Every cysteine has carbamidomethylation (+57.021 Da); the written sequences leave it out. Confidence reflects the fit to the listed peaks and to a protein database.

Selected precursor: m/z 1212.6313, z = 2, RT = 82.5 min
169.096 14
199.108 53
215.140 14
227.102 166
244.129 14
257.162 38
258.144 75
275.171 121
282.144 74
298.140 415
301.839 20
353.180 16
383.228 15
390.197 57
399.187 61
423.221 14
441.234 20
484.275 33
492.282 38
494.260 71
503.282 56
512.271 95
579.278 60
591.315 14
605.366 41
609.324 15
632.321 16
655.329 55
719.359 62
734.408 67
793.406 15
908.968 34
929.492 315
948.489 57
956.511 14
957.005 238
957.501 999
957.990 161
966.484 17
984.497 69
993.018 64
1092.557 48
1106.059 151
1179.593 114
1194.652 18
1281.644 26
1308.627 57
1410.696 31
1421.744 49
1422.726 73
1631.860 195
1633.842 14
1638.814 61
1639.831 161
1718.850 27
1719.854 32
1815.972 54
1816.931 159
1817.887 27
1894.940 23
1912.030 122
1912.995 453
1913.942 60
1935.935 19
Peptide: ITPEAPPSPILESYPLSELDQK [0.99]
Calculated monoisotopic mass: 2423.2472 Da
Precursor error: +0.4 ppm
Explained intensity: 51%
Backbone bonds with an ion: 14 of 21
From protein: DUF952 domain protein (SMACR_06556, A0A8S9A011)
Organism: Sordaria macrospora
Precursor neutral mass: 2423.248 Da
Matched peaks:
y17+: 1913.00
int. PEA: 298.14
y8+: 929.49
y17++: 957.01
y14+: 1631.86
y2+: 275.17
y10+: 1179.59
b5+: 512.27
y2-NH3+: 258.14
int. PPS: 282.14
b5-H2O+: 494.26
y6+: 719.36
int. TPEA: 399.19
int. PEAPPS: 579.28
y3+: 390.20
y11+: 1308.63
y17-NH3++: 948.49
y4+: 503.28
int. PLSELD: 655.33
y9+: 1092.56
int. PPSPIL: 605.37
int. PPSPI: 492.28
y2-H2O+: 257.16
a5+: 484.28
b4+: 441.23
y5+: 632.32
int. APPS: 353.18
b6+: 609.32
b8+: 793.41
b2+: 215.14
b6-H2O+: 591.32
b4-H2O+: 423.22

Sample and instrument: The specimen is from Sordaria macrospora. Protein digestion was performed with trypsin.